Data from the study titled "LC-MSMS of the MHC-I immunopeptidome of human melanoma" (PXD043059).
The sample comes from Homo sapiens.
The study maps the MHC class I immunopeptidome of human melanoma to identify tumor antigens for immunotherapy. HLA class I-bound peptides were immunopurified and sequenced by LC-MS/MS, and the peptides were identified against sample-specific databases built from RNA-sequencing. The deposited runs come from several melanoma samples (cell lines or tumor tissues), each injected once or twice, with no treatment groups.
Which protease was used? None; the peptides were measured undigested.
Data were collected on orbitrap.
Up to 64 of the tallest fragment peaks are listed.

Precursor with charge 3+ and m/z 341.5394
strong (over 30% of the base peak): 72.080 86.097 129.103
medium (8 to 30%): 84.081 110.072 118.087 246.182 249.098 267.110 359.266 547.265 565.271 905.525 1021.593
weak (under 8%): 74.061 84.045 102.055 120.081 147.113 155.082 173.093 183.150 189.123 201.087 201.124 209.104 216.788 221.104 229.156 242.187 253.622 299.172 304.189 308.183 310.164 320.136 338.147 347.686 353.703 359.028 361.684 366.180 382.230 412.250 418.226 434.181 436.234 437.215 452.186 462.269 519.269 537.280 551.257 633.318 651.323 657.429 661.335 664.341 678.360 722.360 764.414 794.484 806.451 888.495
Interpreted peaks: {"y(1)": 118.087, "y(2)": 246.182, "y(3)": 359.266, "y(6)": 657.429, "y(7)": 794.484, "y(8)^2+": 462.269, "b(3)": 366.180, "b(4)": 437.215, "b(5)": 551.257, "b(6)": 664.341, "b(8)": 905.525, "y(2)-NH3": 229.156, "b(8)-NH3": 888.495, "a(2)": 201.124, "int HA": 209.104, "int IK": 242.187, "int EH-H2O": 249.098, "int EH": 267.110, "int ANI": 299.172, "int EHA-H2O": 320.136, "int EHA": 338.147, "int HANI": 436.234, "int EHAN": 452.186, "imm. V": 72.080, "imm. E-H2O": 84.045, "imm. K-NH3": 84.081, "imm. L/I": 86.097, "imm. E": 102.055, "imm. H": 110.072}
Peptide call: VEHANIIKV
Est. probability: 99%
Modifications: none
Molecular formula: C46H79N13O13
Calculated mass: 1021.5920 Da
Mass error: +4.2 ppm
Share of listed intensity explained: 62%
Bonds covered: 8 of 8
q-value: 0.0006
Protein match: PAS domain-containing serine/threonine-protein kinase (PASK, Q96RG2)
Organism: Homo sapiens
Observed mass: 1021.596 Da